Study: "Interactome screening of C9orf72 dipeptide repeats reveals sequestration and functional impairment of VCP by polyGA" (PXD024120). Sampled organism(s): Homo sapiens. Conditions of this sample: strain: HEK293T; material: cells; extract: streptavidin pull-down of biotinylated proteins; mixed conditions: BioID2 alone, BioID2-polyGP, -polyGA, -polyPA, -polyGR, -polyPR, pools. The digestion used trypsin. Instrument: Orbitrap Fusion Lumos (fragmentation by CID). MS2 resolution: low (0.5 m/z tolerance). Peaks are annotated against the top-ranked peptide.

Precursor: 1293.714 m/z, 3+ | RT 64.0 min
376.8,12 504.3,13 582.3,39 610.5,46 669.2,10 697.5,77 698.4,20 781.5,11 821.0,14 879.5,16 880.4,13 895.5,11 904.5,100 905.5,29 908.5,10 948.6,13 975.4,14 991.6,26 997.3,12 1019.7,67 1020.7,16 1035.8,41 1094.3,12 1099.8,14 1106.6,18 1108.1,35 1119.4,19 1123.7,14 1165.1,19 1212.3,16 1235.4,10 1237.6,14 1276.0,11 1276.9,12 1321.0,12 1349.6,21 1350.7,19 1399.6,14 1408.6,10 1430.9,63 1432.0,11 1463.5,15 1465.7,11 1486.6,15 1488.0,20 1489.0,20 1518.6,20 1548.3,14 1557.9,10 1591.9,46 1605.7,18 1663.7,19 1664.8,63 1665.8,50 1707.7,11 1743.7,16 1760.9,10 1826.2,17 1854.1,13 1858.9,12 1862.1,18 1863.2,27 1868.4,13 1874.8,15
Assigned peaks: {"504.3": "y3", "610.5": "b4", "697.5": "b5", "698.4": "b5 13C", "904.5": "y7", "905.5": "y7 13C", "975.4": "y8", "991.6": "a8", "1019.7": "b8", "1020.7": "b8 13C", "1108.1": "b17++", "1119.4": "y10", "1430.9": "y24++", "1557.9": "b14", "1591.9": "y27++", "1664.8": "y15", "1665.8": "y15 13C"}
Putative IDs:
- (tmt)-LGPISPPQPPSVSAWNK(tmt)PLTSFGSAPSSEGAK(tmt) - 0.90
Modifications: a TMT 6/10/11-plex tag on the N-terminus, a TMT 6/10/11-plex tag on K17 and a TMT 6/10/11-plex tag on K32; Theoretical neutral mass: 3878.1187 Da; Matched intensity: 49%; Backbone bonds with an ion: 9 of 31; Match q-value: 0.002; Protein: Protein PRRC2C (PRRC2C, Q9Y520); Neutral mass: 3878.120 Da; Order not shown by the fragments: L1-I4, P6-Q8, P9-A14, W15-K17, P18-F22, G23-S24, P26-E29, G30-K32